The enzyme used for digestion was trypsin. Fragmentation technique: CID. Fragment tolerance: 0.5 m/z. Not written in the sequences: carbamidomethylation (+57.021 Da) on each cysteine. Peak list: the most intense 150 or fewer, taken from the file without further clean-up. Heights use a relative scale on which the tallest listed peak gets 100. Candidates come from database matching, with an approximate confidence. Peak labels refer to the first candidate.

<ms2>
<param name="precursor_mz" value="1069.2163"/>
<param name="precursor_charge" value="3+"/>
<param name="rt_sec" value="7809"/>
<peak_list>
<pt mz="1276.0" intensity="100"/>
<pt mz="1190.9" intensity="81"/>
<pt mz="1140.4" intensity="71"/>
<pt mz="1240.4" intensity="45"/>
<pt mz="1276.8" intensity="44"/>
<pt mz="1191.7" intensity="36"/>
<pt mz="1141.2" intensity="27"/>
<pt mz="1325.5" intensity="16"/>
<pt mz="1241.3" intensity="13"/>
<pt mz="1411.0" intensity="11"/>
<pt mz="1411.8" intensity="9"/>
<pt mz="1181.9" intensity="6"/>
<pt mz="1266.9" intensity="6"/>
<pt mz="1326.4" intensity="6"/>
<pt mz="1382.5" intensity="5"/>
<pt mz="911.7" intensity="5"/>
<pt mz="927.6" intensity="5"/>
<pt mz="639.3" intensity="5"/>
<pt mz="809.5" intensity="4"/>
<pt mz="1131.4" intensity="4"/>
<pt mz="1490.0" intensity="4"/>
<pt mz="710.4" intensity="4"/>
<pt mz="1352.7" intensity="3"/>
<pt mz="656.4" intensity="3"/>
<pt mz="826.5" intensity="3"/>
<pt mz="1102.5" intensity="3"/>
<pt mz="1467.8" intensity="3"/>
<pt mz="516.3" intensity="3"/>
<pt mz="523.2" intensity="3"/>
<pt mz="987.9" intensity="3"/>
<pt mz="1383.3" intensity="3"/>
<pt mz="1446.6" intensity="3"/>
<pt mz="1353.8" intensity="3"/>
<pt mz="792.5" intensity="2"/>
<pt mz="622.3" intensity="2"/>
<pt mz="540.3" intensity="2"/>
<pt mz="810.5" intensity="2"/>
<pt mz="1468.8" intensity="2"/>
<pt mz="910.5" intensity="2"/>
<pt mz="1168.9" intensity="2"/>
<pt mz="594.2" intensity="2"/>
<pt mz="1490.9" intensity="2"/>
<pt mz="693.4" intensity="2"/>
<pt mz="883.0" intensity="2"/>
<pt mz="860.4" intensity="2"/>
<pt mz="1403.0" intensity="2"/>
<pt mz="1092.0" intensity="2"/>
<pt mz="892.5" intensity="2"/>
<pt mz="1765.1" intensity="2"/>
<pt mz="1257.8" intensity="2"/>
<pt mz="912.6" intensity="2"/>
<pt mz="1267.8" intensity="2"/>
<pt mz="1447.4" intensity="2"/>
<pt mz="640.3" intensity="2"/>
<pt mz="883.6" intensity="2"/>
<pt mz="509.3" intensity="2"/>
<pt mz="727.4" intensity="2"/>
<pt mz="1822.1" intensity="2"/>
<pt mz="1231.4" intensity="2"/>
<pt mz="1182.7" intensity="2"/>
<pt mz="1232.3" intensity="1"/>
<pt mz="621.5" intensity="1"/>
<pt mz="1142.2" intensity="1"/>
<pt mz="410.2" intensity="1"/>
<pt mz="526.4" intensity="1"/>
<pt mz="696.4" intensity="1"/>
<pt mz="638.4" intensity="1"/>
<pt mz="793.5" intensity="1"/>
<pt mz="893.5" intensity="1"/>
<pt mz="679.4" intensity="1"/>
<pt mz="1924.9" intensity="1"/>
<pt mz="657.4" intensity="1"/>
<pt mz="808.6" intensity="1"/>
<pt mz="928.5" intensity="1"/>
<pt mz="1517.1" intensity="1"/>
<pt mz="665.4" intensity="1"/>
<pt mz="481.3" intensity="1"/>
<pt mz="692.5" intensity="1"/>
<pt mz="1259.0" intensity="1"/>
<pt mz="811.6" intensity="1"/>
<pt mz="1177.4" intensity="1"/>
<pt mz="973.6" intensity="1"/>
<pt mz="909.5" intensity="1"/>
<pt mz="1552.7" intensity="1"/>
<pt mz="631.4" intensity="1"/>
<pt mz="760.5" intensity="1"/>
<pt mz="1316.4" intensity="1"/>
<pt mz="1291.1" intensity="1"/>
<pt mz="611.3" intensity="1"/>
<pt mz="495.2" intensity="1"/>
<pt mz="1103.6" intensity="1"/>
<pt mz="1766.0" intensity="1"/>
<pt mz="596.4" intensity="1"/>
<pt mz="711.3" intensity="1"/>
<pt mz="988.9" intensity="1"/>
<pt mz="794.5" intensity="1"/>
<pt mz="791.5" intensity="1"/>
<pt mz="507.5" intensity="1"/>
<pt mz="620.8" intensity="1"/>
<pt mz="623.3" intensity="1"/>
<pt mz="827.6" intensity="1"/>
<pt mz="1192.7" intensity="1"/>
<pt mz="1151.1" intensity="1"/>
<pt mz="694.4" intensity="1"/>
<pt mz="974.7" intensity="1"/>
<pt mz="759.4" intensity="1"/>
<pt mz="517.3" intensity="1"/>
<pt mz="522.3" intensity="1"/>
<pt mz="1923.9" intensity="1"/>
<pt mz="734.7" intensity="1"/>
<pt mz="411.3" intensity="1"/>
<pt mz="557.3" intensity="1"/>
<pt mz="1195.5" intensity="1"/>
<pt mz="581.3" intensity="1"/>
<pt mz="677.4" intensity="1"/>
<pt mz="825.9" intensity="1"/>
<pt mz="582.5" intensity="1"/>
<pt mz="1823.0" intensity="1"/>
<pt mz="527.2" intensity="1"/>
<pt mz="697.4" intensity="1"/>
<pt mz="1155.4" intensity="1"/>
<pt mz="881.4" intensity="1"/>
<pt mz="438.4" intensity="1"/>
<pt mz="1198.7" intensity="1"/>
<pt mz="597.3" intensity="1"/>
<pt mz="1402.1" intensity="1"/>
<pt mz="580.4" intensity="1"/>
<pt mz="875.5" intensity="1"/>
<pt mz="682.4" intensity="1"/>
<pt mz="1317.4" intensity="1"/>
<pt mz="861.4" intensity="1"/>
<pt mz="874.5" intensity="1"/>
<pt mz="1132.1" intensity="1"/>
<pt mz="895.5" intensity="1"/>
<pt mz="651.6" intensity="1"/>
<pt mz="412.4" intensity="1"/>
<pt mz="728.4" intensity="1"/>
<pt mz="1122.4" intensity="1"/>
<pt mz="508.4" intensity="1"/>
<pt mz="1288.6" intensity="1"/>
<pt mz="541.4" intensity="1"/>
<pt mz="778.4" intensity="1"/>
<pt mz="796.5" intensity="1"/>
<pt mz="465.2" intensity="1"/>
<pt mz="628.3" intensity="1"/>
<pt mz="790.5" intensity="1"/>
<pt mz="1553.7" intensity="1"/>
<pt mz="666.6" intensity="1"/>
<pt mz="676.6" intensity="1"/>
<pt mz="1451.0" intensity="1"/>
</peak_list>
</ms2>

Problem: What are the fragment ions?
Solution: 516.3 y4, 1102.5 y9, 1352.7 y11, 1467.8 y12, 883.0 y15++, 911.7 y16++, 1140.4 y21++, 1190.9 y22++, 1240.4 y23++, 1276.0 y24++, 1325.5 y25++, 1382.5 y26++, 1411.0 y27++, 1446.6 y28++, 1490.0 y29++, 656.4 b7, 826.5 b9, 540.3 b6-NH3, 639.3 b7-NH3, 710.4 b8-NH3, 809.5 b9-NH3, 910.5 b10-NH3, 517.3 y4 isotope, 541.4 b6-NH3 isotope, 640.3 b7-NH3 isotope, 657.4 b7 isotope, 711.3 b8-NH3 isotope, 810.5 b9-NH3 isotope, 827.6 b9 isotope, 1103.6 y9 isotope, 1353.8 y11 isotope, 1468.8 y12 isotope

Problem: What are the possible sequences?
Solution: INSAGNVAVTPMGATGPTVDLHELTQDLLDR
Certainty: near certain

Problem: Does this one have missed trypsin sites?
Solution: No missed sites.

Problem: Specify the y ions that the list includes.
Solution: y4, y9, y11, y12, y15, y16, y21, y22, y23, y24, y25, y26, y27, y28 and y29.

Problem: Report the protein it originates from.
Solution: Biosynthetic arginine decarboxylase (speA, Q6MQU4, Bdellovibrio bacteriovorus), residues 53 to 83.